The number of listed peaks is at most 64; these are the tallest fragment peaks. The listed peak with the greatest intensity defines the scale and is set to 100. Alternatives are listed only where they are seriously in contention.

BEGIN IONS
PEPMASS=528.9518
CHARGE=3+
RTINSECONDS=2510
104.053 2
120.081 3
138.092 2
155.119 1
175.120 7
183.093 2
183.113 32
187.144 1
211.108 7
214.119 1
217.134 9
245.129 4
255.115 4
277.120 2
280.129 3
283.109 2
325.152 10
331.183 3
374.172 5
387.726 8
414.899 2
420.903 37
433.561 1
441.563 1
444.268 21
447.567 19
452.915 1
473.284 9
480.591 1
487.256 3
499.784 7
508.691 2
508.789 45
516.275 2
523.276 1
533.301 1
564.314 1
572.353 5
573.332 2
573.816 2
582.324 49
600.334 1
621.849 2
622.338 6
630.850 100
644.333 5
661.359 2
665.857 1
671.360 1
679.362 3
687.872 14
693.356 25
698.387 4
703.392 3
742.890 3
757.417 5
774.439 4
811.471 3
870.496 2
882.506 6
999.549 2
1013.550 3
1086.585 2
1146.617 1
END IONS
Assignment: [Glu->pyro-Glu]-EVNPFEIIQAMRR
Certainty: likely
Precursor neutral mass: 1583.834 Da
Fragment matches: y(1) (175.120), y(4) (533.301), y(5) (661.359), y(5)(2+) (331.183), y(6) (774.439), y(6)(2+) (387.726), y(7)(2+) (444.268), y(8)(2+) (508.789), y(9)(2+) (582.324), y(10)(2+) (630.850), y(10)(3+) (420.903), y(11)(2+) (687.872), b(2) (211.108), b(3) (325.152), y(4)-NH3 (516.275), y(5)-NH3 (644.333), y(6)-NH3 (757.417), y(7)-NH3 (870.496), y(8)-NH3 (999.549), y(8)-H2O(2+) (499.784), y(9)-NH3 (1146.617), y(9)-NH3(2+) (573.816), y(10)-H2O(2+) (621.849), y(10)-NH3(2+) (622.338), y(11)-NH3(2+) (679.362), a(2) (183.113), precursor-NH3(3+) (523.276), internal-VN (214.119), internal-PF-CO (217.134), internal-PF (245.129), internal-FE (277.120), internal-PFE (374.172), internal-PFEI (487.256), Imm-M (104.053), Imm-F (120.081)

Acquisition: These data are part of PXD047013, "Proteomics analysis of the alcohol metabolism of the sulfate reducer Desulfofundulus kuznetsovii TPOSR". Source species: Desulfofundulus sp. TPOSR. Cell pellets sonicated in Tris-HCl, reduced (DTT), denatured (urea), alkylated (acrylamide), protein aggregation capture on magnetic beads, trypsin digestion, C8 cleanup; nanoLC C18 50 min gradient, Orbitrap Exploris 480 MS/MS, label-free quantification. For digestion, trypsin was used. The mass spectrometer used was Orbitrap Exploris 480, with HCD as the fragmentation method.